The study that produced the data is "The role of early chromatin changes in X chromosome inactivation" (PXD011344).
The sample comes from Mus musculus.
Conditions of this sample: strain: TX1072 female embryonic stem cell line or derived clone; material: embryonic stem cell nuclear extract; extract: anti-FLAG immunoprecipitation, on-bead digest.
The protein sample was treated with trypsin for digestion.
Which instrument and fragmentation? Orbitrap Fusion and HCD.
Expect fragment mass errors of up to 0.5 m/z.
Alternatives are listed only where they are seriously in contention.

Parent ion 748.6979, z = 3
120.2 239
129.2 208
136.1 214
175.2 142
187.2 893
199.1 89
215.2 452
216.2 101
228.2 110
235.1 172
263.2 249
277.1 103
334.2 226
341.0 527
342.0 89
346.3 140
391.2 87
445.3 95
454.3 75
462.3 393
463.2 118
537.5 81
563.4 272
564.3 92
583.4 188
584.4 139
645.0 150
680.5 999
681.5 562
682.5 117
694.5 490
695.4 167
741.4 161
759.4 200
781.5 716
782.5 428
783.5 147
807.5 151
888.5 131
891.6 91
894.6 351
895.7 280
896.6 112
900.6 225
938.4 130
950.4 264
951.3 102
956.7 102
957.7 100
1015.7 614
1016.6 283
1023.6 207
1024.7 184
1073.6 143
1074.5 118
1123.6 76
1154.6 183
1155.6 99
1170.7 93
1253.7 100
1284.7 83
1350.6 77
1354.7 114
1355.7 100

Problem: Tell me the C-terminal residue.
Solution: R, that is, arginine.

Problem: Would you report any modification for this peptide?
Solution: Nope.

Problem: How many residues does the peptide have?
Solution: Length: 20 residues.

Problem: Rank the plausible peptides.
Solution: TIMVDDSKTVTDMLMTICAR
Reliability: 99%

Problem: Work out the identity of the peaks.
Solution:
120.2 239 none
129.2 208 none
136.1 214 none
175.2 142 y1+
187.2 893 a2+
199.1 89 none
215.2 452 b2+
216.2 101 none
228.2 110 y2-H2O+
235.1 172 none
263.2 249 none
277.1 103 none
334.2 226 none
341.0 527 none
342.0 89 none
346.3 140 b3+
391.2 87 none
445.3 95 b4+
454.3 75 none
462.3 393 y4+
463.2 118 y4+ 13C
537.5 81 none
563.4 272 y5+
564.3 92 y5+ 13C
583.4 188 none
584.4 139 none
645.0 150 b12-H2O++
680.5 999 none
681.5 562 none
682.5 117 none
694.5 490 y6+
695.4 167 y6+ 13C
741.4 161 none
759.4 200 none
781.5 716 none
782.5 428 none
783.5 147 none
807.5 151 y7+
888.5 131 none
891.6 91 none
894.6 351 none
895.7 280 none
896.6 112 none
900.6 225 y16++
938.4 130 y8+
950.4 264 y17++
951.3 102 none
956.7 102 none
957.7 100 none
1015.7 614 y18++
1016.6 283 none
1023.6 207 none
1024.7 184 none
1073.6 143 none
1074.5 118 none
1123.6 76 none
1154.6 183 y10+
1155.6 99 y10+ 13C
1170.7 93 none
1253.7 100 y11+
1284.7 83 none
1350.6 77 none
1354.7 114 y12+
1355.7 100 y12+ 13C

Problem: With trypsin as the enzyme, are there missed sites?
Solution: The missed-cleavage count is 1, with no cut after K8.

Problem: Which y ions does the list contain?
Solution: y1, y4, y5, y6, y7, y8, y10, y11, y12, y16, y17 and y18.

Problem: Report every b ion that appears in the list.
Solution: b2, b3 and b4.